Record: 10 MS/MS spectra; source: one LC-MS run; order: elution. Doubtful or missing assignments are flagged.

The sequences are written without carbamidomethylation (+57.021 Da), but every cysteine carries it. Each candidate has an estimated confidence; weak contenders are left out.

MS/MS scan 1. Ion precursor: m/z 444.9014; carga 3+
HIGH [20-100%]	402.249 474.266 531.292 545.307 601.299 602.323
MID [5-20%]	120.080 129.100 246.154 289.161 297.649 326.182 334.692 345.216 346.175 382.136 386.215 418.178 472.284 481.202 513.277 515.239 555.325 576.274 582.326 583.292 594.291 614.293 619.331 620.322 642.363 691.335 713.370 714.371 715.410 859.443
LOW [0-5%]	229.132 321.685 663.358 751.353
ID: IVHEDPPAEVAR (strong)
Ion assignments: y2 (246.154) | y4 (474.266) | y5 (545.307) | y6 (642.363) | y6++ (321.685) | b5 (594.291) | b5++ (297.649) | b6 (691.335) | b6++ (346.175) | b8 (859.443) | y2-NH3 (229.132) | y11-H2O++ (601.299) | b5-H2O (576.274) | int(HED) (382.136)

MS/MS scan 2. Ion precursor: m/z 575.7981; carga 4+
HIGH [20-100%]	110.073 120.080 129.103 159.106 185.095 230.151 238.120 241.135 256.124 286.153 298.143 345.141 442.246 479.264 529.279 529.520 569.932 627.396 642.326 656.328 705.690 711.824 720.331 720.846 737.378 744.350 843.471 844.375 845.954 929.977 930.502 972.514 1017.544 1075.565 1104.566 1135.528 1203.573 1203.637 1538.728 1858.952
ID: VSPSAPAEETKVSSSTDVRPQK (strong)
Ion assignments: y5 (627.396) | y7 (843.471) | y8 (930.502) | y9 (1017.544) | y10 (1104.566) | y11 (1203.637) | y17 (1858.952) | y17++ (929.977) | b13++ (642.326) | y1-H2O (129.103) | b15-NH3++ (720.846) | int(PAE) (298.143) | int(PAEETK) (656.328)

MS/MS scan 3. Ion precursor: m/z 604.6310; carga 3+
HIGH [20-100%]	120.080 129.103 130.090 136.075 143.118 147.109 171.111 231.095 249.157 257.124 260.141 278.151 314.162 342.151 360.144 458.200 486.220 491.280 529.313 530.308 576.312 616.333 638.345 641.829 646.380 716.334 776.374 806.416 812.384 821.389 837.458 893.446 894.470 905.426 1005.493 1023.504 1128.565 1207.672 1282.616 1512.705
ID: GIETEMKEGAQQYTVK (strong)
Ion assignments: y5 (638.345) | y7 (837.458) | y8 (894.470) | y9 (1023.504) | y10++ (576.312) | y11++ (641.829) | y14++ (821.389) | b2 (171.111) | y1-H2O (129.103) | y9-H2O (1005.493) | y14-H2O++ (812.384) | a2 (143.118) | int(ET) (231.095) | int(QQ) (257.124) | int(MK) (260.141) | Y immonium (136.075)

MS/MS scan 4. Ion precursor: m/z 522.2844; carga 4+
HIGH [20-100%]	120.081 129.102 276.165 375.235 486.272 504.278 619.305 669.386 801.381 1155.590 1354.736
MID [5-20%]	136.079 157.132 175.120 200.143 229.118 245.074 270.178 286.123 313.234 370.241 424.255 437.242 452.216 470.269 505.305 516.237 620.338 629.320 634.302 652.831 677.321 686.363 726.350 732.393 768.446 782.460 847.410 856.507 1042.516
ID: AKLQIDLGKANSDLDEVTR (very strong)
Ion assignments: y1 (175.120) | y2 (276.165) | y3 (375.235) | y4 (504.278) | y5 (619.305) | y6 (732.393) | y7 (847.410) | y12++ (652.831) | b2 (200.143) | b6 (669.386) | b13 (1354.736) | y4-H2O (486.272) | y9-NH3++ (516.237) | b4-NH3 (424.255) | int(ID) (229.118)

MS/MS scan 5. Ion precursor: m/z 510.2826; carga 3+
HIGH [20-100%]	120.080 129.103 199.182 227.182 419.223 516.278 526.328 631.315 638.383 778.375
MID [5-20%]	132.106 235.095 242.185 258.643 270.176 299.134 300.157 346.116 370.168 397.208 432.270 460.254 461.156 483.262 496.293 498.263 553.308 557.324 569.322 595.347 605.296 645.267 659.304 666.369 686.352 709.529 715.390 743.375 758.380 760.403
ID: LKIPEGLFDPSNAK (strong)
Ion assignments: y4 (419.223) | y5 (516.278) | y5++ (258.643) | y6 (631.315) | y7 (778.375) | b2 (242.185) | b6 (638.383) | y1-H2O (129.103) | y5-H2O (498.263) | int(PSN) (299.134) | int(EGL) (300.157) | int(IPEG) (397.208) | int(PEGLFD) (659.304) | F immonium (120.080)

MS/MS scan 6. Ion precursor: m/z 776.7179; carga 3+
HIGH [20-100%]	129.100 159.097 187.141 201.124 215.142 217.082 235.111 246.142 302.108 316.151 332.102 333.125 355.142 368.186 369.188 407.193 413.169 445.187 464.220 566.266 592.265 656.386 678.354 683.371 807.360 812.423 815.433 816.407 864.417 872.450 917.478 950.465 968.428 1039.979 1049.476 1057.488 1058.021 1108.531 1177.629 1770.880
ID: LTDDIFEEIRHSSEPGLNGAK (strong)
Ion assignments: y7 (656.386) | y9 (872.450) | y13++ (683.371) | y15++ (812.423) | y16 (1770.880) | b2 (215.142) | b4 (445.187) | y2-NH3 (201.124) | a2 (187.141)

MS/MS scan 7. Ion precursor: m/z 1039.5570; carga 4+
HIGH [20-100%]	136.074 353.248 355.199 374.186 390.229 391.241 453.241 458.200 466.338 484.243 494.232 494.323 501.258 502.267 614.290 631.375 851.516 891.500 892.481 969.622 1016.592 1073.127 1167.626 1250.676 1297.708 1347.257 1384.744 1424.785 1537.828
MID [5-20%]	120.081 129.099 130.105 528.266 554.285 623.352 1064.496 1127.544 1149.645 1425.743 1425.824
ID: GTIQTSSAENMKNTFSTNVIGPLLIIKEYLPYLQTAAK (weak)
Ion assignments: y4 (390.229) | y6 (631.375) | y8 (891.500) | y10 (1167.626) | y12 (1424.785) | y13 (1537.828) | b5 (501.258) | y10-H2O (1149.645) | b5-NH3 (484.243) | F immonium (120.081) | Y immonium (136.074)

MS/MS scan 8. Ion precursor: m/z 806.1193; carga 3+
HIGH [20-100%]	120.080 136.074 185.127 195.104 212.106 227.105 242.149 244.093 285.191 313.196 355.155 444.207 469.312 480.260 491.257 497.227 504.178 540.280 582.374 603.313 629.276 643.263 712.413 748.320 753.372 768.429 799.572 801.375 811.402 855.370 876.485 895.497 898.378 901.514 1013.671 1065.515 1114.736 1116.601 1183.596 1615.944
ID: LAGADMEISATELTTILNKIIAK (weak)
Ion assignments: y9 (1013.671) | y10 (1114.736) | y15 (1615.944) | y21++ (1116.601) | b2 (185.127) | b3 (242.149) | b8 (801.375) | int(GAD) (244.093) | int(ILNK) (469.312)

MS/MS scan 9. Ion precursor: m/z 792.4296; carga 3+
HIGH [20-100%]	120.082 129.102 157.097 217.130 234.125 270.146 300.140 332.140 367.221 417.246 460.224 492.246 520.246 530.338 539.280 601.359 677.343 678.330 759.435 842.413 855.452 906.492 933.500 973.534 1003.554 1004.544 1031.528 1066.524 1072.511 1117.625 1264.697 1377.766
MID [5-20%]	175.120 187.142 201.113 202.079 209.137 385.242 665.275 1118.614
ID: GVTPALSCLVLFNPFSAALLER (strong)
Ion assignments: y1 (175.120) | y3 (417.246) | y4 (530.338) | y5 (601.359) | y7 (759.435) | y8 (906.492) | y9 (1003.554) | y12 (1377.766) | b2 (157.097) | a2 (129.102) | int(TPA) (270.146) | int(SCLV) (460.224) | F immonium (120.082)

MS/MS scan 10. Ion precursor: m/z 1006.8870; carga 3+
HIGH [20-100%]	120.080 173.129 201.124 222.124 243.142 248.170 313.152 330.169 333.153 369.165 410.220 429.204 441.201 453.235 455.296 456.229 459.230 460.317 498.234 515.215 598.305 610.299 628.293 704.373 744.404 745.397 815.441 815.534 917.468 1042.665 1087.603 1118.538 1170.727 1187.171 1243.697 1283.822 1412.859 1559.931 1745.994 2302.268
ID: SLFGQLAGADAEISVFELQNILNKVITK (strong)
Ion assignments: y4 (460.317) | y7 (815.534) | y9 (1042.665) | y10 (1170.727) | y11 (1283.822) | y12 (1412.859) | y13 (1559.931) | y15 (1745.994) | y19++ (1087.603) | y21 (2302.268) | y22++ (1187.171) | y23++ (1243.697) | b2 (201.124) | a2 (173.129) | int(EIS) (330.169) | F immonium (120.080)

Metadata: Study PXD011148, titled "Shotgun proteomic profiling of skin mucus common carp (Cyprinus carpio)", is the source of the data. organism=Cyprinus carpio. The study examines how common carp skin mucus proteins change after exposure to the ciliate parasite Ichthyophthirius multifiliis. Fish were exposed by cohabitation with naturally infected gourami, and their skin mucus was sampled at 1 and 9 days post-exposure, alongside non-exposed controls (3 fish per group). Conditions of this sample: material: skin mucus; treatment: Ichthyophthirius multifiliis exposure by cohabitation; time: 9 days post-exposure; group: exposed 9 days. Proteolysis: trypsin. The peptides were measured on TripleTOF 5600.